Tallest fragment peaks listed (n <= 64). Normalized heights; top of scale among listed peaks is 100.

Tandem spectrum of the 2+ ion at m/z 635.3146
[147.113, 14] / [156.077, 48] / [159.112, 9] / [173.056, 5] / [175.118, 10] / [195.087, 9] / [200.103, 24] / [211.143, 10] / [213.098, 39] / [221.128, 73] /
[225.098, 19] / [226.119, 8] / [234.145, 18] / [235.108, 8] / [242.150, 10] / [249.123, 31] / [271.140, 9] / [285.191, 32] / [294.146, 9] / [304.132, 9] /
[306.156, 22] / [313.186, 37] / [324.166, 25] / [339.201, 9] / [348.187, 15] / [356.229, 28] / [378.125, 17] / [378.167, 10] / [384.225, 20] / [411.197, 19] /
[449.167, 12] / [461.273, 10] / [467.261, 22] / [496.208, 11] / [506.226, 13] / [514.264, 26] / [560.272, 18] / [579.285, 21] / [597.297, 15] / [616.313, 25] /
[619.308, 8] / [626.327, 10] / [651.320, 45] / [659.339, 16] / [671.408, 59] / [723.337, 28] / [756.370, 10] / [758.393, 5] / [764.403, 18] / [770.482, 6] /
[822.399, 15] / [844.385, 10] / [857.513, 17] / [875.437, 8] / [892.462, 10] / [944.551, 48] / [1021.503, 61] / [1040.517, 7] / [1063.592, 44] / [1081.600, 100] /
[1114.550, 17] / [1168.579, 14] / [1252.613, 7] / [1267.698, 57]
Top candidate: TFEQLHSTIGH (99%)
Chemical formula: C56H84N16O18; Monoisotopic mass: 1268.6149 Da; Precursor mass error: -0.2 ppm; Bond coverage: 8 of 10; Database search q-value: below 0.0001; Protein: Stalled ribosome sensor GCN1 (GCN1, Q92616); Location: 2028-2038; Order not fixed by the main ion series: S7-I9
Fragment annotation:
a2: 221.128
y9: 1021.503
y1: 156.077
y6: 651.320
y2: 213.098
b2: 249.123
y5: 514.264
y7: 764.403
b10: 1114.550
y10: 1168.579
b4: 506.226
b6: 756.370
b3: 378.167
y8: 892.462
y2-H2O: 195.087
y8-NH3: 875.437
b5: 619.308

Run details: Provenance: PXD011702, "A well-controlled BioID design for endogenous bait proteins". The analysed material came from Homo sapiens. Sample conditions: strain: HCT116; material: cells; treatment: doxorubicin and biotin; dose: doxorubicin 1 µM; biotin 50 µM; time: 24 h; medium: McCoy's 5A with dialyzed FBS; extract: streptavidin enrichment of biotinylated proteins. Cleaved with trypsin. The data come from Q Exactive. Fragments with a clear isotope pattern were recalculated as singly charged ions.